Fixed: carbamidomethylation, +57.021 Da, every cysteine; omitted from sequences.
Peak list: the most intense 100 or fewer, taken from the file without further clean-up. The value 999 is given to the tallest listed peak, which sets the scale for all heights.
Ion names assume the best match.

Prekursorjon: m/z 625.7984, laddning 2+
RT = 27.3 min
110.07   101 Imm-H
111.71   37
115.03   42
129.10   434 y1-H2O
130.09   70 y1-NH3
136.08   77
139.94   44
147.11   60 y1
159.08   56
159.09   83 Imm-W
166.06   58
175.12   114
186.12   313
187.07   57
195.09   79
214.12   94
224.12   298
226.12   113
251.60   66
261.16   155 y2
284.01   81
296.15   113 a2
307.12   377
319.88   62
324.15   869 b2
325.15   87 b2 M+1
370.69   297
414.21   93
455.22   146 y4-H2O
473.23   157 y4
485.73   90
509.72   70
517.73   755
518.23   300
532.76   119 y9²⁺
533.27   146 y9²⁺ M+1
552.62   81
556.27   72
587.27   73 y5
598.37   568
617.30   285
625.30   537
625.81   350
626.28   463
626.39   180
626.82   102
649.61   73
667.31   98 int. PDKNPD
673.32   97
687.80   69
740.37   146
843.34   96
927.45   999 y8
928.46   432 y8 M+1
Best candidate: WHPDKNPDNK
Reliability: 99%
Competing matches: none close
Mods: none; Mass error: -1.4 ppm; Bond coverage: 6 of 9; Residues the ladder does not order: P3-K5, P7-D8

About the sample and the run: The analysed material came from Homo sapiens. Enzymatic digestion was performed using trypsin. Dissociation method: HCD.